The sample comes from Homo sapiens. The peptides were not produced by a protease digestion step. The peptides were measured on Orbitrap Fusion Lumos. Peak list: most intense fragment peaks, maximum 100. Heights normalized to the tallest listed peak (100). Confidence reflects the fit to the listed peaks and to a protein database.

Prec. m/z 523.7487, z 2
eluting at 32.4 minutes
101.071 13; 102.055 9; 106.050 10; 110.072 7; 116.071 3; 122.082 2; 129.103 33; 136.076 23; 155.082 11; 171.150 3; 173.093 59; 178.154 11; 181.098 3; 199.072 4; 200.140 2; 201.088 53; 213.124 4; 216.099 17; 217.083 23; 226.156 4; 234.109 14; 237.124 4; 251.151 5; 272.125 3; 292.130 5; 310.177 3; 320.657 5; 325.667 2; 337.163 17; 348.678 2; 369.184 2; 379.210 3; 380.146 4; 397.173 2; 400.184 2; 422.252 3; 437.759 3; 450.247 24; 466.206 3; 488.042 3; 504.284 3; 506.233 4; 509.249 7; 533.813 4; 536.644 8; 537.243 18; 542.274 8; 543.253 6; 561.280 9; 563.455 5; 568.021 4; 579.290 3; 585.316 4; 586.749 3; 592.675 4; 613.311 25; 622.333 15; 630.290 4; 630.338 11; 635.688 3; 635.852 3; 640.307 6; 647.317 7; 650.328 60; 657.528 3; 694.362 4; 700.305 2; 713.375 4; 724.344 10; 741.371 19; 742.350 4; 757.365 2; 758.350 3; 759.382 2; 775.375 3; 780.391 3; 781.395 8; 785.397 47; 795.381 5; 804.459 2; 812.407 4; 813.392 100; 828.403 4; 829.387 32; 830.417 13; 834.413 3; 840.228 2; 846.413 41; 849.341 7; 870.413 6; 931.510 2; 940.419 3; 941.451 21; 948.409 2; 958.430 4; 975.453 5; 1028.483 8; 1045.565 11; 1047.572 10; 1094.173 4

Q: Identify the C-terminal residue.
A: The residue is serine (S).

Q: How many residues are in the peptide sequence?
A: Number of residues: 9.

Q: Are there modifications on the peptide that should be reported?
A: No, none.

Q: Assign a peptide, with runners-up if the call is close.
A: AEAQHLYQS (confidence 0.99)

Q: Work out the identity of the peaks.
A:
- Imm-Q, 101.071
- Imm-E, 102.055
- y1, 106.050
- Imm-H, 110.072
- Imm-Y, 136.076
- a2, 173.093
- b2, 201.088
- y2-18, 216.099
- y2-17, 217.083
- y2, 234.109
- int(HL), 251.151
- b3, 272.125
- int(YQ), 292.130
- b6(2+), 325.667
- int(AQH), 337.163
- int(QHL), 379.210
- y3-17, 380.146
- y3, 397.173
- b4, 400.184
- int(AQHL), 450.247
- int(EAQH), 466.206
- a5, 509.249
- b5, 537.243
- int(QHLY), 542.274
- a6, 622.333
- y5-17, 630.290
- y5, 647.317
- b6, 650.328
- y6-18, 757.365
- y6-17, 758.350
- y6, 775.375
- a7, 785.397
- b7-18, 795.381
- b7, 813.392
- y7-18, 828.403
- y7-17, 829.387
- y7, 846.413
- b8, 941.451
- y8-17, 958.430
- y8, 975.453